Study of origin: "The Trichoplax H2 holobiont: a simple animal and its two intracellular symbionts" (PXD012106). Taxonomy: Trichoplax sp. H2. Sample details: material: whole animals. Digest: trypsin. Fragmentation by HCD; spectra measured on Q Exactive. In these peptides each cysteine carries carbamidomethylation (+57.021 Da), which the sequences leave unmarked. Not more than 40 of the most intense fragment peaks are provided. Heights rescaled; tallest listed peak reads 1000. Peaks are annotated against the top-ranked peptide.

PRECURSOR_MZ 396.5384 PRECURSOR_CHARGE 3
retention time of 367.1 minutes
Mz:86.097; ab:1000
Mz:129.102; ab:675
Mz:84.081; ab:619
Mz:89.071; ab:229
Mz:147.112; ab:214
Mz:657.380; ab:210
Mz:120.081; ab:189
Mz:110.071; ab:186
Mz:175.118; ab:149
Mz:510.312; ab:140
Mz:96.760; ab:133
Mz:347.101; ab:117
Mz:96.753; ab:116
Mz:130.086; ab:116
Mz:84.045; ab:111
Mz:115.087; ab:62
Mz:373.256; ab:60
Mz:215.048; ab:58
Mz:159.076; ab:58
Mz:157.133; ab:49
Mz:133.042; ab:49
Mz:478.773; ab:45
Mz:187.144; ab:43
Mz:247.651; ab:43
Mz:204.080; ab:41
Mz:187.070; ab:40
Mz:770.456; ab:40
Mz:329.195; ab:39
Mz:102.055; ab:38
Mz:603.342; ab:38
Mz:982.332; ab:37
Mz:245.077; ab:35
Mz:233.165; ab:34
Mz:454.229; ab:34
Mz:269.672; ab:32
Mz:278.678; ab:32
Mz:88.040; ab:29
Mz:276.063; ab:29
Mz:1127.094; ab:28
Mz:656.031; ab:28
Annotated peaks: 175.118 (y1 +R), 373.256 (y3 +VV), 510.312 (y4 +H), 657.380 (y5 +F), 329.195 (y5²⁺), 770.456 (y6 +I), 478.773 (y8²⁺ +DA), 347.101 (b3 +ACD), 204.080 (a2), 159.076 (DA-CO internal), 187.070 (DA internal), 276.063 (CD internal), 86.097 (imm(L/I)), 88.040 (imm(D)), 110.071 (imm(H)), 120.081 (imm(F)), 133.042 (imm(C(cam)))
Rank 1: ACDAIFHVVR [near certain]
Modifications: only the fixed ones
Theoretical neutral mass: 1186.5917 Da
Precursor mass error: +1.4 ppm
Matched intensity: 46%
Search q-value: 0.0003
Order taken from the database: A1-C2